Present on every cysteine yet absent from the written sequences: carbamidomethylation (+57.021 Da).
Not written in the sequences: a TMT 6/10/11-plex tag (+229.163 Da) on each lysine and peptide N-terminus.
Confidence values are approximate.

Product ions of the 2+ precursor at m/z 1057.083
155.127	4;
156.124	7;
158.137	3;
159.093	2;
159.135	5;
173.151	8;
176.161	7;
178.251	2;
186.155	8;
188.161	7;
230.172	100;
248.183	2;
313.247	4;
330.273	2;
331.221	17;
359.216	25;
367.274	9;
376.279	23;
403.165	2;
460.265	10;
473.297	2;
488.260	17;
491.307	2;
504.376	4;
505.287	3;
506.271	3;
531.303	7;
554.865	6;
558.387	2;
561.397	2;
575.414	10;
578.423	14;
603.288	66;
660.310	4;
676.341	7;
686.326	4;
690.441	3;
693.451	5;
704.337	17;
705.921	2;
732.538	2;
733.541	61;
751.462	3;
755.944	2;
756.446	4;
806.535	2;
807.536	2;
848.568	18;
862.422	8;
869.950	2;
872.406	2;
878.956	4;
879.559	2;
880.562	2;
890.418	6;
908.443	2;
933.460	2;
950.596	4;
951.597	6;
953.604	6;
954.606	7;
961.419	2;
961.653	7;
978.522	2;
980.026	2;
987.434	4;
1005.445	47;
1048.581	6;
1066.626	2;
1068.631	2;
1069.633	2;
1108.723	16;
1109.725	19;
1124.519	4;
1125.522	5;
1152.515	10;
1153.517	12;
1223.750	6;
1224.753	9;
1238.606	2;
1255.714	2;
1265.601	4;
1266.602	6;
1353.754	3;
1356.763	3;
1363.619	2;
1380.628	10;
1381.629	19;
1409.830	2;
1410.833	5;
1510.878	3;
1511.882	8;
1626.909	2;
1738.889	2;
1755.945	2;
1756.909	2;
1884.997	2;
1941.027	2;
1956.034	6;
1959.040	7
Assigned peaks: intact tag at 230.172 | b3 at 603.288 | y2 at 733.541 | b6 at 1005.445 | b1 at 359.216 | y1 at 376.279 | y5 isotope at 1109.725 | y3 at 848.568 | a1 at 331.221 | b2 at 488.260 | b4 at 704.337 | y5 at 1108.723 | b7 isotope at 1153.517 | b9 at 1380.628 | b7 at 1152.515 | a2 at 460.265 | y6 isotope at 1224.753 | a5 at 862.422 | y4 at 961.653 | a4 at 676.341 | y6 at 1223.750 | b5 at 890.418 | y5++ at 554.865 | b8 isotope at 1266.602 | a7 isotope at 1125.522 | b8 at 1265.601 | b6-H2O at 987.434 | b4-H2O at 686.326 | a7 at 1124.519 | y8 at 1510.878 | y7 at 1409.830 | internal-DTW at 403.165 | y8++ at 755.944 | imm W at 159.093 | internal-DK at 473.297 | b5-H2O at 872.406
Potential peptides:
- EEDTWDFIDKK | 99%
Mods: only the fixed ones; Explained intensity: 68%; Bonds covered: 10 of 10; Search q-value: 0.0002; From protein: L-lactate permease (Dhaf_3391, B8G2Q9); Residues: 303-313; Organism: Desulfitobacterium hafniense; Precursor neutral mass: 2112.151 Da; Stretches of unproven order: none

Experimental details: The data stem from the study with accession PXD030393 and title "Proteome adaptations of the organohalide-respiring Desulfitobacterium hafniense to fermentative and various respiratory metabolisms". The biological source of the sample is Desulfitobacterium hafniense DCB-2. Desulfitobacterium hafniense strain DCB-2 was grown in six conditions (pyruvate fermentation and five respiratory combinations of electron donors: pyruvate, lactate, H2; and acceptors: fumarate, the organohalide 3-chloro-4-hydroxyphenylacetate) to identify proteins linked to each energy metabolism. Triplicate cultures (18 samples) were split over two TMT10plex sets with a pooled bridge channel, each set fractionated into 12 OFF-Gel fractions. The sample: strain: DCB-2; material: cells; extract: OFF-Gel peptide fraction; fraction: 01. The peptides come from proteins digested with trypsin. MS2 spectra: HCD, acquired on Orbitrap Fusion Lumos.